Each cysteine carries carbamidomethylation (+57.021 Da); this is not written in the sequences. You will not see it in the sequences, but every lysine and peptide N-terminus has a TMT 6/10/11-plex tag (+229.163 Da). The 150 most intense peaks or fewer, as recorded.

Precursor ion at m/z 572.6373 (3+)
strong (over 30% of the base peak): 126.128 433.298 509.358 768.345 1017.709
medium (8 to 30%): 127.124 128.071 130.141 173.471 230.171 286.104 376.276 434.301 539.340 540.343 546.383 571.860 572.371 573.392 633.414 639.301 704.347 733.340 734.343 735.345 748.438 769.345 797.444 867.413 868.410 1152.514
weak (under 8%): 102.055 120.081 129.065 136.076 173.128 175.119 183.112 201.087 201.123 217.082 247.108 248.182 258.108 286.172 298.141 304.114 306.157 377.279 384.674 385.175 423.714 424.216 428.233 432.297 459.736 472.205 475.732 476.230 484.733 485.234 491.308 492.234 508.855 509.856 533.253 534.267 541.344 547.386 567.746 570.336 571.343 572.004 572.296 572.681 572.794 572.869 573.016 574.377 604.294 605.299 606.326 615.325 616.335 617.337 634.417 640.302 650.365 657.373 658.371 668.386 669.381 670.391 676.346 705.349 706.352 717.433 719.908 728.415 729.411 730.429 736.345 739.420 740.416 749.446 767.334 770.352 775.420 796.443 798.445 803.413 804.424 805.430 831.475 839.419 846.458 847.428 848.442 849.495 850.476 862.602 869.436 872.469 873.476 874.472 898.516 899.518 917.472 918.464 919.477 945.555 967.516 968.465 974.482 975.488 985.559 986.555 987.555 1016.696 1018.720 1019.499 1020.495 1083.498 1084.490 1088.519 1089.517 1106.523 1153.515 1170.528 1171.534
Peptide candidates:
1) M[+15.9949]DFEVTDSIGK, probability 0.99
Precursor error: +2.8 ppm
Intensity explained: 50%
Bond coverage: 9 of 10
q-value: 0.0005
Source protein: WW domain-containing protein (CHLRE_10g421950v5, A0A2K3D995)
Neutral mass: 1714.890 Da
Order not fixed by the main ion series: M1-D2
What each peak is: 376.28 y1; 433.30 y2; 546.38 y3; 633.41 y4; 748.44 y5; 849.50 y6; 492.23 b2; 639.30 b3; 768.35 b4; 867.41 b5; 968.47 b6; 1083.50 b7; 1170.53 b8; 730.43 y5-H2O; 831.48 y6-H2O; 428.23 b2-CH4SO; 704.35 b4-CH4SO; 803.41 b5-CH4SO; 1106.52 b8-CH4SO; 1152.51 b8-H2O; 839.42 a5; 173.13 int. VT-CO; 183.11 int. VT-H2O; 201.12 int. VT; 217.08 int. TD; 286.10 int. TDS-H2O; 304.11 int. TDS; 102.06 immonium E; 120.08 immonium F; 230.17 intact tag; 126.13 reporter ion; 127.12 reporter ion; 130.14 reporter ion; 377.28 y1 iso1; 434.30 y2 iso1; 547.39 y3 iso1; 634.42 y4 iso1; 640.30 b3 iso1; 705.35 b4-CH4SO iso1; 706.35 b4-CH4SO iso2; 749.45 y5 iso1; 769.35 b4 iso1; 770.35 b4 iso2; 804.42 b5-CH4SO iso1; 805.43 b5-CH4SO iso2; 868.41 b5 iso1; 1153.52 b8-H2O iso1; 1171.53 b8 iso1

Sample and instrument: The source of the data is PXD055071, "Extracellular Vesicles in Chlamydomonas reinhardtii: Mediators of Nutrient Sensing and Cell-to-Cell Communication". The sample comes from Chlamydomonas reinhardtii. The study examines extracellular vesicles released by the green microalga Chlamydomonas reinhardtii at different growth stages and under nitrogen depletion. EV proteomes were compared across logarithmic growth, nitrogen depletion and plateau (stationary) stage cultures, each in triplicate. Sample conditions: material: extracellular vesicles from culture medium. Peptides were produced with trypsin as the protease. Spectra were acquired by HCD fragmentation; the instrument was Orbitrap Fusion.